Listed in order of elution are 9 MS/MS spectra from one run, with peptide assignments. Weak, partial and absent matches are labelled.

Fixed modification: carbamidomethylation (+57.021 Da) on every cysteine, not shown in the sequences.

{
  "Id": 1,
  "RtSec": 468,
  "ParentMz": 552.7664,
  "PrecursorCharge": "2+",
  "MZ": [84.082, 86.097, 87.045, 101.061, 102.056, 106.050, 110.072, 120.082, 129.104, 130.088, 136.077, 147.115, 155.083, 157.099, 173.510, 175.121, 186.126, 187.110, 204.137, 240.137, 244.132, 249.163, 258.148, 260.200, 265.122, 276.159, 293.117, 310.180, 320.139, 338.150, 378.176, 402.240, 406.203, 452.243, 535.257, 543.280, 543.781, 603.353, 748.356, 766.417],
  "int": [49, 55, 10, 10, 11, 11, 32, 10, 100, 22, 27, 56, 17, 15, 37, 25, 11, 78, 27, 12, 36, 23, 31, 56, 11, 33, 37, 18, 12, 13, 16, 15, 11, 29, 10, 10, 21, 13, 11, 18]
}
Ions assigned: 147.12 is y1 +K, 748.36 is y8, 157.10 is b2 +GV, 130.09 is y1-NH3, 129.10 is a2, 258.15 is a3, 84.08 is imm K-NH3, 102.06 is imm E
Proposed sequence: GVEAGGDGVDTK - 0.35
Neutral mass: 1103.518 Da

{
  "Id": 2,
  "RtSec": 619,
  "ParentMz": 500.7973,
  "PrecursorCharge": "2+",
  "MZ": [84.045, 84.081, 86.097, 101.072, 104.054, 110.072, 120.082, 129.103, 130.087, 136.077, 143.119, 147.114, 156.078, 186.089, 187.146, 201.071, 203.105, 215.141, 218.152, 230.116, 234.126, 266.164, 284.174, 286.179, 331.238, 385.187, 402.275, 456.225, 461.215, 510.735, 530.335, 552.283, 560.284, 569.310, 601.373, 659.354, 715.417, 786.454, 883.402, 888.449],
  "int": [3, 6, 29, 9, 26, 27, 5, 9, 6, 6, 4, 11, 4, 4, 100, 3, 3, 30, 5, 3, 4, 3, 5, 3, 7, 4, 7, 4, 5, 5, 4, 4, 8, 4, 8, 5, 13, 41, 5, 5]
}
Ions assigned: 147.11 is y1 +K, 218.15 is y2 +A, 331.24 is y3 +L, 402.28 is y4 +A, 530.34 is y5 +Q, 601.37 is y6 +A, 715.42 is y7 +N, 786.45 is y8 +A, 215.14 is b2 +TL, 286.18 is b3 +A, 129.10 is y1-H2O, 130.09 is y1-NH3, 187.15 is a2, 186.09 is int. AN, 385.19 is int. ANAQ, 84.05 is imm Q-NH3, 84.08 is imm K-NH3, 86.10 is imm L/I, 101.07 is imm Q
Proposed sequence: TLANAQALAK - 0.99
Calculated mass: 999.5713 Da; Mass error: +8.7 ppm; Neutral mass: 999.580 Da

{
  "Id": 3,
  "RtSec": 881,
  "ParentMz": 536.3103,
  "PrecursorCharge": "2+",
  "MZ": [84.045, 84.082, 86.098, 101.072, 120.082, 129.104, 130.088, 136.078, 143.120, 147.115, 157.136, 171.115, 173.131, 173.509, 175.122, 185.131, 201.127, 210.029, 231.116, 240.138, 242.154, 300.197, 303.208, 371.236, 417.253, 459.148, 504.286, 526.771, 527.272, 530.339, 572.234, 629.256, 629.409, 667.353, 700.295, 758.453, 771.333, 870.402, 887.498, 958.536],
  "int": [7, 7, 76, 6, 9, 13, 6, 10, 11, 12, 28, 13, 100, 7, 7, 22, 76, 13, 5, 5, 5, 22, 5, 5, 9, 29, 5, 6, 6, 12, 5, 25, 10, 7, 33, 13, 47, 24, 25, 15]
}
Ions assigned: 147.12 is y1 +K, 303.21 is y3 +GV, 417.25 is y4 +N, 530.34 is y5 +L, 629.41 is y6 +V, 758.45 is y7 +E, 887.50 is y8 +E, 958.54 is y9 +A, 185.13 is b2 +LA, 129.10 is y1-H2O, 130.09 is y1-NH3, 157.14 is a2, 84.05 is imm E-H2O, 84.08 is imm K-NH3, 86.10 is imm L/I
Proposed sequence: LAEEVLNGVK - 0.99
Calculated mass: 1070.5972 Da; Mass error: +8.3 ppm; Neutral mass: 1070.606 Da

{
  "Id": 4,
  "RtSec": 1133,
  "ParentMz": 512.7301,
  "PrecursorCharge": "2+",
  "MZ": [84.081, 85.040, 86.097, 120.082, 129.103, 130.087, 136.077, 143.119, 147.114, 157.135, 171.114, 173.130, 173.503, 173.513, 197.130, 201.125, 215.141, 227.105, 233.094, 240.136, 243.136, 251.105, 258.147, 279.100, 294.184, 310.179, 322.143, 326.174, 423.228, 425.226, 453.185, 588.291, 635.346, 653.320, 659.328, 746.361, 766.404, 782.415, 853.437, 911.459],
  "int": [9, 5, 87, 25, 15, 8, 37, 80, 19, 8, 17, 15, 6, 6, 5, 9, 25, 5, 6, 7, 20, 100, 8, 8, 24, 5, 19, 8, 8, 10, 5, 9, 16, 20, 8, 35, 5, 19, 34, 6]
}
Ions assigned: 147.11 is y1 +K, 294.18 is y2 +F, 425.23 is y3 +M, 588.29 is y4 +Y, 659.33 is y5 +A, 746.36 is y6 +S, 279.10 is b2 +DY, 129.10 is y1-H2O, 130.09 is y1-NH3, 251.11 is a2, 322.14 is int. YSA, 453.19 is int. SAYM, 84.08 is imm K-NH3, 120.08 is imm F, 136.08 is imm Y
Proposed sequence: DYSAYMFK - 0.99
Calculated mass: 1023.4372 Da; Mass error: +8.3 ppm; Neutral mass: 1023.446 Da

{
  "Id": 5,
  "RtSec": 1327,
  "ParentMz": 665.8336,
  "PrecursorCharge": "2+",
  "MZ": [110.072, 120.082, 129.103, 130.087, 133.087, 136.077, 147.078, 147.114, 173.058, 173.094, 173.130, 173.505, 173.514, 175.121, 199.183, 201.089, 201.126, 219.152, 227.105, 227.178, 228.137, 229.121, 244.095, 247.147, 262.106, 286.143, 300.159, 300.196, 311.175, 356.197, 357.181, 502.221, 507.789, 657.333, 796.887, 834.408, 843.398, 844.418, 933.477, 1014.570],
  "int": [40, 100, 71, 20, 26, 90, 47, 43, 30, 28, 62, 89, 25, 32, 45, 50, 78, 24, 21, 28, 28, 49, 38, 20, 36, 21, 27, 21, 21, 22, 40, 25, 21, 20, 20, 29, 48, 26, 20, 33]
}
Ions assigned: 147.08 is y2 +GA, 262.11 is y3 +D, 201.09 is b2 +AE, 300.16 is b3 +V, 502.22 is b5 +SD, 843.40 is b9, 244.10 is y3-H2O, 357.18 is y4-H2O, 173.09 is a2, 286.14 is int. LDG, 356.20 is int. GNAI
Proposed sequence: AEVSDVGNAILDGA - 0.90
Calculated mass: 1329.6412 Da; Mass error: +8.6 ppm; Neutral mass: 1329.653 Da

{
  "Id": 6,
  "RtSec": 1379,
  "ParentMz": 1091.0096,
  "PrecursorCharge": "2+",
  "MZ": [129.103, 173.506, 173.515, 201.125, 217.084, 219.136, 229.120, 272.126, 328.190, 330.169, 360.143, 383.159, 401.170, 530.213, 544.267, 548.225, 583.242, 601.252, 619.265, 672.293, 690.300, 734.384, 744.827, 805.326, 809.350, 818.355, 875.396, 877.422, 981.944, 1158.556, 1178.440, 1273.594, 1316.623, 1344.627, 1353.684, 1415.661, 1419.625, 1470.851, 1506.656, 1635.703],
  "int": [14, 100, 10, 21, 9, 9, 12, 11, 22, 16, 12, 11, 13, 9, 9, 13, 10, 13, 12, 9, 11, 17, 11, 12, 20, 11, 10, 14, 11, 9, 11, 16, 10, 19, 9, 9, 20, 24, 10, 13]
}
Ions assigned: 219.14 is y2 +IS, 548.23 is b5, 619.27 is b6 +A, 690.30 is b7 +A, 805.33 is b8 +D, 1178.44 is b11 +EDE, 1419.63 is b13 +KI, 1506.66 is b14 +S, 1635.70 is b15 +E, 818.36 is b15++, 981.94 is b18++ +IVD, 201.13 is y2-H2O, 272.13 is b3-H2O, 401.17 is b4-H2O, 530.21 is b5-H2O, 601.25 is b6-H2O, 672.29 is b7-H2O, 744.83 is b14-H2O++, 809.35 is b15-H2O++, 328.19 is int. IVD, 330.17 is int. ISE, 360.14 is int. TEE
Proposed sequence: TSTEEAADEDEKISEIVDIS - 0.90
Calculated mass: 2179.9856 Da; Mass error: +8.7 ppm; Neutral mass: 2180.005 Da

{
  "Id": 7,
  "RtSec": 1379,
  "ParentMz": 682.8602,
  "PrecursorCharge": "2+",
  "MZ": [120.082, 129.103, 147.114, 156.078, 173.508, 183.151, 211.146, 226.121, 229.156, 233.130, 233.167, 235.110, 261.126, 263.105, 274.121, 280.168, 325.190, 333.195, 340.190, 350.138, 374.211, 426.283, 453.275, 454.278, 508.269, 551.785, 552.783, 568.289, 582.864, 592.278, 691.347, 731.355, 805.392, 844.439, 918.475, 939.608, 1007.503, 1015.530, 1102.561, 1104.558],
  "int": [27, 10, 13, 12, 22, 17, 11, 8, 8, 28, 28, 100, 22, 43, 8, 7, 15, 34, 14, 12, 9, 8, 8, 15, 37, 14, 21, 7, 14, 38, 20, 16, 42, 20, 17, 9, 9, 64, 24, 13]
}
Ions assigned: 156.08 is y1 +H, 568.29 is y5, 731.36 is y6 +Y, 844.44 is y7 +L, 1007.50 is y8 +Y, 1104.56 is y9 +P, 552.78 is y9++, 233.17 is a2, 120.08 is imm F
Proposed sequence: FIPYLYNGLQH - 0.95
Calculated mass: 1363.6925 Da; Mass error: +9.8 ppm; Neutral mass: 1363.706 Da

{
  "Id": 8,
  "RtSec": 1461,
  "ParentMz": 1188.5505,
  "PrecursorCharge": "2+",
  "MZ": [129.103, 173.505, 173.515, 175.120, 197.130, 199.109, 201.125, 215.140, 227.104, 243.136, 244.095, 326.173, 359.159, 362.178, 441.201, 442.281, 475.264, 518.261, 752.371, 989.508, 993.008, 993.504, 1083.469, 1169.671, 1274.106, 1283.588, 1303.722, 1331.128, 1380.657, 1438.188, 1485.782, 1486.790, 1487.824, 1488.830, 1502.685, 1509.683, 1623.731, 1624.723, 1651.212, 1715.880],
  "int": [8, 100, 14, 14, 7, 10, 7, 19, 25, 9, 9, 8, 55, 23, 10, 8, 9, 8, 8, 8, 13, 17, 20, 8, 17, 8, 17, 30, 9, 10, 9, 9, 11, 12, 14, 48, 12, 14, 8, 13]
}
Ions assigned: 175.12 is y1 +R, 518.26 is y4 +EVD, 1083.47 is y9, 1283.59 is y11 +TV, 1509.68 is y13 +PE, 1623.73 is y14 +N, 215.14 is b2 +TI, 362.18 is b3 +M[+15.9949], 475.26 is b4 +I, 752.37 is b6 +NY, 197.13 is b2-H2O, 1624.72 is y14 M+1
Proposed sequence: TIM[+15.9949]INYNPETVSTDFDEVDR with an M+1 precursor - 0.90
Calculated mass: 2374.0635 Da; Neutral mass: 2375.086 Da (M+1 peak)

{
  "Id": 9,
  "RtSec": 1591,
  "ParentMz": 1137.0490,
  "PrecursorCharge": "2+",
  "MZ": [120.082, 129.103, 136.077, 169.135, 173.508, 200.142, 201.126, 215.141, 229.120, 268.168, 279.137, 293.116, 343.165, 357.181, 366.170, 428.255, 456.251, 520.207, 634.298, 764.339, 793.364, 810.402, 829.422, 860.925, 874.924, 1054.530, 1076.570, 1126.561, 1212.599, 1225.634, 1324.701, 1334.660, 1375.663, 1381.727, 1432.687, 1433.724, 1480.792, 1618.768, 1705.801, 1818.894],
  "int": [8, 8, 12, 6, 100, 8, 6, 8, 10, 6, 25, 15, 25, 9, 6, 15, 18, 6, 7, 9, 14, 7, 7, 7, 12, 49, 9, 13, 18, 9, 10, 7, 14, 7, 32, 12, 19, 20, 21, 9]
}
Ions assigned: 1076.57 is b10, 1334.66 is b12 +EE, 1433.72 is b13 +V, 810.40 is b15++ +EG, 874.92 is b16++ +E, 215.14 is y2-H2O, 136.08 is imm Y
Proposed sequence: LGLDETYKGVEEVEGEYELT - 0.90
Calculated mass: 2272.0635 Da; Mass error: +8.8 ppm; Neutral mass: 2272.083 Da

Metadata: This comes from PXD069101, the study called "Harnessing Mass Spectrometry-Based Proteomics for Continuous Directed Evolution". Biological source: Saccharomyces cerevisiae. Freeze-dried yeast cells lysed in SDS buffer with heat and sonication, SP3 trypsin digestion; nanoflow C18 reversed-phase LC (26 min gradient) on Orbitrap Fusion, DDA, label-free (MaxQuant LFQ). Enzymatic digestion was performed using trypsin. For these spectra the fragmentation method was HCD.